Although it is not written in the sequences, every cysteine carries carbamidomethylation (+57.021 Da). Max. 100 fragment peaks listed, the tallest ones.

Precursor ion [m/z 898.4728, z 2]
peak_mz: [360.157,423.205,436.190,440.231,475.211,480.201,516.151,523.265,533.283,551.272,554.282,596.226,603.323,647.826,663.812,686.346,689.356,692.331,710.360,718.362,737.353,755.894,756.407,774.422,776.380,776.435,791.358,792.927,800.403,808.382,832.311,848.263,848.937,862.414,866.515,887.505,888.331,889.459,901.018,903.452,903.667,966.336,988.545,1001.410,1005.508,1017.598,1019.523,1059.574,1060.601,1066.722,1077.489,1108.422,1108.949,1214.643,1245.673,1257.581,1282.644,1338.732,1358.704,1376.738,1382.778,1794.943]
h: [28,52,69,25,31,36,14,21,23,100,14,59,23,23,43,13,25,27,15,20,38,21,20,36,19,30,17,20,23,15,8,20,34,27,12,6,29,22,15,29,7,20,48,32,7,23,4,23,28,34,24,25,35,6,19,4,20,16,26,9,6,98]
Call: VWHQWATIIQATWR (very strong, 99%)
Modified residues: none
Chemical formula: C86H122N24O19
Theoretical neutral mass: 1794.9318 Da
Precursor mass error: -0.4 ppm
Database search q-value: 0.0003
From protein: IQ domain-containing protein N (Iqcn, A0A1D5RMD1)
Stretches of unproven order: H3-Q4, I9-Q10, A11-R14
Identified fragments:
m/z 533.283: y4+
m/z 551.272: b4+
m/z 737.353: b5+
m/z 755.894: y12++
m/z 756.407: y6-H2O+
m/z 774.422: y6+
m/z 791.358: b6-NH3+
m/z 808.382: b6+
m/z 848.937: y13++
m/z 887.505: y7+
m/z 889.459: p-H2O++
m/z 988.545: y8+
m/z 1005.508: b8-NH3+
m/z 1059.574: y9+
m/z 1245.673: y10+

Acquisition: Organism of origin: Mus musculus. Conditions of this sample: material: sperm from caudal epididymis; time: 8 weeks old; multiplexed genotypes: Tmem232 knockout and wild type. Enzymatic digestion was performed using trypsin. Instrument used: timsTOF Pro. Where isotope peaks gave a fragment's charge, it was converted to its singly charged m/z.